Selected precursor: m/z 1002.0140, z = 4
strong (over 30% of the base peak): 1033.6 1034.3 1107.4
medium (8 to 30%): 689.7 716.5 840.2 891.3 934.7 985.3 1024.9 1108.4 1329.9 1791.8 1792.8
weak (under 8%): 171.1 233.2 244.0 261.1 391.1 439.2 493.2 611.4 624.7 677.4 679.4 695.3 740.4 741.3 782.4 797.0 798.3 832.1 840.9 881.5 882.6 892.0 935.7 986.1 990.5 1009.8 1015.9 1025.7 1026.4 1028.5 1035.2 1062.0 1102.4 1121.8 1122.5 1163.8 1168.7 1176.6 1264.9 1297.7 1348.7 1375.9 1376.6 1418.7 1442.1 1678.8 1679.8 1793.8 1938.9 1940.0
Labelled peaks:
| m/z | ion |
|---|---|
| 716.5 | y6+ |
| 740.4 | y12++ |
| 797.0 | y13++ |
| 1679.8 | y14+ |
| 891.3 | y15++ |
| 934.7 | y16++ |
| 1033.6 | y18++ |
| 689.7 | y18+++ |
| 1107.4 | y19++ |
| 1163.8 | y20++ |
| 1264.9 | y22++ |
| 1442.1 | y25++ |
| 261.1 | b2+ |
| 798.3 | b6+ |
| 782.4 | b13++ |
| 1678.8 | b14+ |
| 1791.8 | b15+ |
| 1938.9 | b16+ |
| 1376.6 | y24-H2O++ |
| 840.2 | b14++ or y14++ |
| 985.3 | y8+ or y17++ |
| 1024.9 | y18-H2O++ or y18-NH3++ |
| 1792.8 | b15+ iso1 |
| 1940.0 | b16+ iso1 |
Top hit: LFDQFFGEHLLESDLFPTSTSLSPFYLRPPSFLR at M+1 (prob. 90%)
Calculated monoisotopic mass: 4003.0196 Da
Cleavages seen: 14 of 33
Protein: Alpha-crystallin B chain (CRYAB, P02511)
Position in protein: 23-56
Order not shown by the fragments: L1-F2, D3-F6, G7-H9, L10-E12, P17-T18, S23-R28, P29-R34

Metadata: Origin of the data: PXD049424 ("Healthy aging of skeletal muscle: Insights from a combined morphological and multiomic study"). Taxonomy: Homo sapiens. Protease: trypsin. Spectra were acquired by HCD fragmentation; the instrument was Orbitrap Fusion Lumos. MS2 resolution: low (0.5 m/z tolerance).